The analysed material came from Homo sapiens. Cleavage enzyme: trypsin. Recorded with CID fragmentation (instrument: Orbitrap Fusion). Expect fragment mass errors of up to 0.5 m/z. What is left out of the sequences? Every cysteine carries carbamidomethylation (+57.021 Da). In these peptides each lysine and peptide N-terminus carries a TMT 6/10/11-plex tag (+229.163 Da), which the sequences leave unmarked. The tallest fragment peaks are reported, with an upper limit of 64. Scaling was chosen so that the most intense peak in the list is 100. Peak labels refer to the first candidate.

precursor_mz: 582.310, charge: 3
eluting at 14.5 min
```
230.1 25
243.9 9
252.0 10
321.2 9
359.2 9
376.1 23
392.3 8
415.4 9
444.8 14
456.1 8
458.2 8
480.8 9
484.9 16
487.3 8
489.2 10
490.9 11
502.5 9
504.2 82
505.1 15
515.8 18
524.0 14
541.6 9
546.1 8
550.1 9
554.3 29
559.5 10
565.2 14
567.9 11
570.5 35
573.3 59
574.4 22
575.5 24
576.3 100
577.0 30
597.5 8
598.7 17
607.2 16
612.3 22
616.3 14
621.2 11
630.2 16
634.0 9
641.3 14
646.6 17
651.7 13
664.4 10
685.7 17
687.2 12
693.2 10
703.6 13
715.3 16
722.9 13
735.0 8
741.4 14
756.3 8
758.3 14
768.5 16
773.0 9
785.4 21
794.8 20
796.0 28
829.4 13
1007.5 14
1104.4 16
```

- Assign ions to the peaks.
  * 376.1 = y1
* 504.2 = y2
* 641.3 = y3
* 321.2 = y3^2+
* 785.4 = y5
* 515.8 = y7^2+
* 565.2 = y8^2+
* 722.9 = y13^2+
* 616.3 = b6
* 715.3 = b7
* 829.4 = b8
* 480.8 = b9^2+
* 1104.4 = b11
* 621.2 = b12^2+
* 685.7 = b13^2+
* 359.2 = y1-NH3
* 612.3 = b12-H2O^2+
* 415.4 = y10^3+ or b8^2+
* 576.3 = prec-H2O^3+
* 505.1 = y2 isotope

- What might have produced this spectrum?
  ASGGGGVNMGSHQK 99%

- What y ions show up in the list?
  y1, y2, y3, y5, y7, y8 and y13.

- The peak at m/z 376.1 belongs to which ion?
  The identity of the m/z 376.1 peak is y1: the last residue (K), charge 1+.

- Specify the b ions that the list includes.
  b6, b7, b8, b9, b11, b12 and b13.